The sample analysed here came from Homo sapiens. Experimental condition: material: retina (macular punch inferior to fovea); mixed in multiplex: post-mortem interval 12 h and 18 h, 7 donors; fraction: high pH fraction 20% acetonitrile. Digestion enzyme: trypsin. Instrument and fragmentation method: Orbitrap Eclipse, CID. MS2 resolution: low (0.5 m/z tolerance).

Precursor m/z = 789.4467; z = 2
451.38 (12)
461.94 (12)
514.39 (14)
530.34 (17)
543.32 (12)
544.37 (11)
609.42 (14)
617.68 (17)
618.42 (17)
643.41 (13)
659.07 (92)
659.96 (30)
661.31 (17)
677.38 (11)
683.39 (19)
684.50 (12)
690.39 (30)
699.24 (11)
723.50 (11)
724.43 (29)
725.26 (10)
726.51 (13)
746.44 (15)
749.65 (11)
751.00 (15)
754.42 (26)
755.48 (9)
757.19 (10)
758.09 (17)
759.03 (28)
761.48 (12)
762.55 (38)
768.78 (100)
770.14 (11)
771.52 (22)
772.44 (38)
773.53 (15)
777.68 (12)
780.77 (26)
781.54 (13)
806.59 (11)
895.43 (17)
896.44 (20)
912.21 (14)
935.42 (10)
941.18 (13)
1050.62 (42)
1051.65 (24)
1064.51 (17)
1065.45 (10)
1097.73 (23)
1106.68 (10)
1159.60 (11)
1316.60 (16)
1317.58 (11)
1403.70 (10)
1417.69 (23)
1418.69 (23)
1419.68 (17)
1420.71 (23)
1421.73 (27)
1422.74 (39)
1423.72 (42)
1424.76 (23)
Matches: {"[+304.2071]-NSATQEELLLR": 0.90}
Calculated monoisotopic mass: 1576.8745 Da | Matched intensity: 17% | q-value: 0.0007 | Observed mass: 1576.879 Da | Stretches of unproven order: N1-Q5
Ion assignments: 514.39 y4 | 643.41 y5 | 661.31 b4-NH3 | 754.42 y6-H2O | 755.48 y6-H2O isotope | 772.44 y6 | 773.53 y6 isotope | 780.77 prec-H2O(2+) | 806.59 b5 | 935.42 b6 | 1064.51 b7 | 1065.45 b7 isotope | 1159.60 y10 or b8-H2O | 1403.70 b10